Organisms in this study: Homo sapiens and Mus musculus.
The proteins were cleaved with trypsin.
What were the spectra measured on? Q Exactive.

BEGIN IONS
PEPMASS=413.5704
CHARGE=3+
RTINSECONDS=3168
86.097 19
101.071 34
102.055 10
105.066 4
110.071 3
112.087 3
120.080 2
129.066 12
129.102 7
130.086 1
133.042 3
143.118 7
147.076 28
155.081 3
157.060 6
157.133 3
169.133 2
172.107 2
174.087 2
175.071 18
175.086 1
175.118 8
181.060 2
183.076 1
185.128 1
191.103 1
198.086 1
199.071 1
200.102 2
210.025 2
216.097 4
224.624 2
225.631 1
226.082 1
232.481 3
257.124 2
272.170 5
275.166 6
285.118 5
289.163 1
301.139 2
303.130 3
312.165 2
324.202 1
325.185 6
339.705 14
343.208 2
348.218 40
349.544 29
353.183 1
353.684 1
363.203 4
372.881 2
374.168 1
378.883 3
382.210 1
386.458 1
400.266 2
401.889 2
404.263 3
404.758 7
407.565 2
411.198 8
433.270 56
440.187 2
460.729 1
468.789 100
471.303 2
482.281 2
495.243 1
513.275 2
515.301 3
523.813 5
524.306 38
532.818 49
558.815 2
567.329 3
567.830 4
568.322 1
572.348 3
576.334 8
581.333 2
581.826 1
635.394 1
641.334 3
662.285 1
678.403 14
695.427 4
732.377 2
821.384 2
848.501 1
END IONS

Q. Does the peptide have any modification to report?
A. No, none.

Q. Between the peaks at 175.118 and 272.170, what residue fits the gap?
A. Taking the difference yields 97.052, in agreement with proline (P), residue mass 97.053.

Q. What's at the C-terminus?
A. R = arginine.

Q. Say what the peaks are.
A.
* 175.118 = y1 +R
* 272.170 = y2 +P
* 343.208 = y3 +A
* 172.107 = y3 2+
* 695.427 = y6 +PVR
* 348.218 = y6 2+
* 404.758 = y7 2+ +I
* 433.270 = y8 2+ +G
* 468.789 = y9 2+ +A
* 532.818 = y10 2+ +Q
* 576.334 = y11 2+ +S
* 175.071 = b2 +SS
* 303.130 = b3 +Q
* 374.168 = b4 +A
* 482.281 = y4-NH3
* 678.403 = y6-NH3
* 339.705 = y6-NH3 2+
* 848.501 = y8-NH3
* 524.306 = y10-NH3 2+
* 567.329 = y11-H2O 2+
* 157.060 = b2-H2O
* 285.118 = b3-H2O
* 147.076 = a2
* 407.565 = precursor-H2O 3+
* 129.066 = internal AG
* 198.086 = internal SQ-H2O
* 200.102 = internal QA
* 216.097 = internal SQ
* 257.124 = internal QAG
* 86.097 = immonium L/I
* 101.071 = immonium Q
* 112.087 = immonium R-NH3
* 567.830 = y11-H2O 2+ iso1

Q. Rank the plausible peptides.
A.
1) SSQAGIPVRAPR (very strong, 99%)

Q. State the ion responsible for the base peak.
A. m/z 468.789 is identified as y9 2+, representing the last 9 residues (AGIPVRAPR), charge 2+.

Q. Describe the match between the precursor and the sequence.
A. Against the calculated m/z of 413.5703, the error is +0.2 ppm.

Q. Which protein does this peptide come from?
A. Neuropeptide W (NPW, Q8N729, Homo sapiens), residues 105 to 116.